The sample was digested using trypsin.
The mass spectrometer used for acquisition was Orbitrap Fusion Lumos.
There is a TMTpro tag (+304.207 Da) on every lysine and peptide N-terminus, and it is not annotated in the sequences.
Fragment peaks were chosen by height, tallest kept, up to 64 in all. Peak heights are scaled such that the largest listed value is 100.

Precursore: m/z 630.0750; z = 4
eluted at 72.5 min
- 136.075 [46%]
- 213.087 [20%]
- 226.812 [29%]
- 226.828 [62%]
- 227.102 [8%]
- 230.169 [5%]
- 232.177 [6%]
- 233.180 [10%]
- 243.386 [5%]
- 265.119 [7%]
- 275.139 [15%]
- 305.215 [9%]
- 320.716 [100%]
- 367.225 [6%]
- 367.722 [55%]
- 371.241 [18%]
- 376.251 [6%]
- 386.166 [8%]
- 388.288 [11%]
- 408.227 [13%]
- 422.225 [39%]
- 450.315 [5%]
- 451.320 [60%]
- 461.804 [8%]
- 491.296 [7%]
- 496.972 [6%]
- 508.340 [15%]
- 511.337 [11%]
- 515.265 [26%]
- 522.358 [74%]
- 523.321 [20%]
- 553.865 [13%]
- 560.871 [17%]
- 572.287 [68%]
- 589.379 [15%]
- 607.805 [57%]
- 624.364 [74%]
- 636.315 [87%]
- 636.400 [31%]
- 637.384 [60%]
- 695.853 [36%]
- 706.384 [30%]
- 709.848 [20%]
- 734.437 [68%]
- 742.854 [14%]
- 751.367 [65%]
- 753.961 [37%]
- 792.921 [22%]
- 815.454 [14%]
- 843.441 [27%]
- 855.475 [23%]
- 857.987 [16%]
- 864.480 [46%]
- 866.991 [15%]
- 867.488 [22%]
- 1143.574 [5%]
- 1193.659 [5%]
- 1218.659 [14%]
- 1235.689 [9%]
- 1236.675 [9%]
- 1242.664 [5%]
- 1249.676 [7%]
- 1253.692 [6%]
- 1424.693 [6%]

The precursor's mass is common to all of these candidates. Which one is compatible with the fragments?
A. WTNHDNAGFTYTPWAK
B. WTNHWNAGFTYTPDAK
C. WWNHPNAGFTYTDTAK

Candidate B: WTNHWNAGFTYTPDAK. Match counts for b and y ions: 7 for A, 15 for B and 3 for C.

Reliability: very strong
Labelled peaks:
ion	m/z
Imm-Y	136.075
int. PD	213.087
int. TY	265.119
whole tag	305.215
y4^2	367.722
b4^2	422.225
y1	451.320
b1	491.296
b5^2	515.265
y2	522.358
b6^2	572.287
b7^2	607.805
b8^2	636.315
y3	637.384
b3	706.384
b9^2	709.848
y4	734.437
b10-18^2	751.367
a4	815.454
b4	843.441
b6	1143.574